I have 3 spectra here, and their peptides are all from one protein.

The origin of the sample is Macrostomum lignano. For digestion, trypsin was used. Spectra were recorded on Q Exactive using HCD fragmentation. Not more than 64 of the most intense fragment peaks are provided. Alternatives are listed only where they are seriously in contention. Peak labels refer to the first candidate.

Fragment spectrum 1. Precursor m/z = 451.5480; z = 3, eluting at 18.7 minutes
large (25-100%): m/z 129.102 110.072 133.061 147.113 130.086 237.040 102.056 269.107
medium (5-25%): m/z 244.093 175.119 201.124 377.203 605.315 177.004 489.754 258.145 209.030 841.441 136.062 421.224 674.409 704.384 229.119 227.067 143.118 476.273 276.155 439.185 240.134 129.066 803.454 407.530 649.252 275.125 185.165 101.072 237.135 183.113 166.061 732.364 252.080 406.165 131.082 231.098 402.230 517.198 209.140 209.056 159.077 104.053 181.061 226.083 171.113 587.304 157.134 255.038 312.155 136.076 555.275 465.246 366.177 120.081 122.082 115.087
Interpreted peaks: y1 147.113, y2 276.155, y3 377.203, y4 476.273, y5 605.315, y6 704.384, y7 841.441, y7^2 421.224, y8^2 489.754, y9^2 555.275, b2 244.093, b5 649.252, b7^2 439.185, y1-H2O 129.102, y1-NH3 130.086, y2-H2O 258.145, y5-H2O 587.304, b2-H2O 226.083, b2-NH3 227.067, internal-HVE 366.177, internal-MHH 406.165, internal-HVEV 465.246, immonium Q 101.072, immonium E 102.056, immonium M 104.053, immonium H 110.072
Peptide candidates:
- DQMHHVEVTEK (prob. 0.99)

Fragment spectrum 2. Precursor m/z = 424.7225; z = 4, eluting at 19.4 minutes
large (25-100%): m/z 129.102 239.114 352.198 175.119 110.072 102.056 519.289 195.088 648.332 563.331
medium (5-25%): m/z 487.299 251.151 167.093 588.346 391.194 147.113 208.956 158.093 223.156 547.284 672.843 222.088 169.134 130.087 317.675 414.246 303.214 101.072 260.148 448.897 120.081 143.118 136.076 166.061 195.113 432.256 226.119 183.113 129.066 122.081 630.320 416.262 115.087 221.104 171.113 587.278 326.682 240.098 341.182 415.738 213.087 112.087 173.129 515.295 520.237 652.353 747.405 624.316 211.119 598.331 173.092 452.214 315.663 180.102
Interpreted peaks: y1 147.113, y2 303.214, y3 432.256, y4 519.289, y4^2 260.148, y5 648.332, y6 747.405, y10^2 624.316, y11^2 672.843, y11^3 448.897, b2 239.114, b3 352.198, y1-H2O 129.102, y1-NH3 130.087, y3-H2O 414.246, y5-H2O 630.320, y5-H2O^2 315.663, b2-H2O 221.104, a2 211.119, internal-PDK 341.182, immonium Q 101.072, immonium E 102.056, immonium H 110.072, immonium R-NH3 112.087
Peptide candidates:
- THLPDKEQVESERK (prob. 0.99)

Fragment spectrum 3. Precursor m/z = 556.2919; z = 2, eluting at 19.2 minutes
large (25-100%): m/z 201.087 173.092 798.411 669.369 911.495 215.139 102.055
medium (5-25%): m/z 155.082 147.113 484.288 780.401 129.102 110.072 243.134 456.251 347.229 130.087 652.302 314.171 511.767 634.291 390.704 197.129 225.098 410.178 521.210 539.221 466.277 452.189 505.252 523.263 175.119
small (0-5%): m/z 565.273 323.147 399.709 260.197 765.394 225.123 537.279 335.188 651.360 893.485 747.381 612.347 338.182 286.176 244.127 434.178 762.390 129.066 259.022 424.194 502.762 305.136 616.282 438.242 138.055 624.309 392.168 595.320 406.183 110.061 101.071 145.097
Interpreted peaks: y1 147.113, y2 260.197, y3 347.229, y4 484.288, y5 612.347, y6 669.369, y6^2 335.188, y7 798.411, y7^2 399.709, y8 911.495, y8^2 456.251, b2 201.087, b3 314.171, y1-H2O 129.102, y1-NH3 130.087, y4-H2O 466.277, y5-NH3 595.320, y6-H2O 651.360, y7-H2O 780.401, y7-H2O^2 390.704, y8-H2O 893.485, y9-H2O^2 511.767, a2 173.092, a3 286.176, internal-EI-CO 215.139, internal-HS 225.098, internal-EI-H2O 225.123, internal-EI 243.134, internal-GQH 323.147, internal-HSL 338.182, internal-GQHS 410.178, internal-EGQH 452.189, immonium Q 101.071, immonium E 102.055, immonium H 110.072
Peptide candidates:
- AEIEGQHSLK (prob. 0.99)

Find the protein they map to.
Thymosin beta (BOX15_Mlig018236g1, A0A267EH22).

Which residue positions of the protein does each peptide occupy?
DQMHHVEVTEK (17-27), THLPDKEQVESERK (28-41), AEIEGQHSLK (83-92).

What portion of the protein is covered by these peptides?
The coverage comes to 35 of 118 residues, or 30%.